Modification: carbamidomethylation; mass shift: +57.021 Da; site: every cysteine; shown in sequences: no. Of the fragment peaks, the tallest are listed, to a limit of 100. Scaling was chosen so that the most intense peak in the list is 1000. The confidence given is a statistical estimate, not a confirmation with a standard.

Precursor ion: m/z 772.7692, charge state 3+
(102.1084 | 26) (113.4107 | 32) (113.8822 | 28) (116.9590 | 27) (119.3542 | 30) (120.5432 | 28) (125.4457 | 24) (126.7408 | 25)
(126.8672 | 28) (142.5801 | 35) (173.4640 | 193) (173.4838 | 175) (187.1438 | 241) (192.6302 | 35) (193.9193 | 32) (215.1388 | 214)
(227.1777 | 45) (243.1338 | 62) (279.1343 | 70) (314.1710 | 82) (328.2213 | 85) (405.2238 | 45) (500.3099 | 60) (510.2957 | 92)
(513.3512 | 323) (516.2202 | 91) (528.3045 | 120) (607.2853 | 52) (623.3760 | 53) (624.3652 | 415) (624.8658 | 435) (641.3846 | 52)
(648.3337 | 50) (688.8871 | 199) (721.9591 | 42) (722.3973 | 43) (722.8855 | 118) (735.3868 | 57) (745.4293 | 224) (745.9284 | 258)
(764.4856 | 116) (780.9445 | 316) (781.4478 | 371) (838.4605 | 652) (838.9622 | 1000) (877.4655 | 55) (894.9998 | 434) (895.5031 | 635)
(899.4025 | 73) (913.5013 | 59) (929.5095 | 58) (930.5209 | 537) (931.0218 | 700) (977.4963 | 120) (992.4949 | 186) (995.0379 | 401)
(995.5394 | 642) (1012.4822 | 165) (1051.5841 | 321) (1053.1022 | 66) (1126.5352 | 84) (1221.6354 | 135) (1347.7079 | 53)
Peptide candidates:
1. TLLEAIDAIEPPARPTDKPLR | 99%
Mods: none
Calculated mass: 2315.2849 Da
Intensity explained: 78%
Cleavages seen: 10 of 20
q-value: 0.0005
Observed mass: 2315.286 Da
Residues whose order the peaks leave open: T1-L2, P11-D17, K18-R21
Matched peaks: 187.1438 is a2, 215.1388 is b2, 227.1777 is int LL, 243.1338 is int LE, 314.1710 is int LEA, 328.2213 is b3, 500.3099 is a5, 510.2957 is b5-H2O, 513.3512 is y4, 528.3045 is b5, 623.3760 is b6-H2O, 624.3652 is y11++, 624.8658 is y11++ isotope, 641.3846 is b6, 688.8871 is y12++, 745.4293 is y13++, 745.9284 is y13++ isotope, 780.9445 is y14++, 781.4478 is y14++ isotope, 838.4605 is y15++, 838.9622 is y15++ isotope, 894.9998 is y16++, 895.5031 is y16++ isotope, 930.5209 is y17++, 931.0218 is y17++ isotope, 995.0379 is y18++, 995.5394 is y18++ isotope, 1051.5841 is y19++

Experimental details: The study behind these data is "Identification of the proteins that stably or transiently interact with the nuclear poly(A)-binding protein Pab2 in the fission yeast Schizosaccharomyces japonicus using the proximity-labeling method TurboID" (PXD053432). Species of origin: Schizosaccharomyces japonicus. Sample details: material: vegetative cells; genotype: parental strain (untagged); treatment: no bait (parental control); extract: streptavidin enrichment of biotinylated proteins. Cleavage enzyme: trypsin. The fragmentation method was HCD, and the measurements were made on Orbitrap Fusion.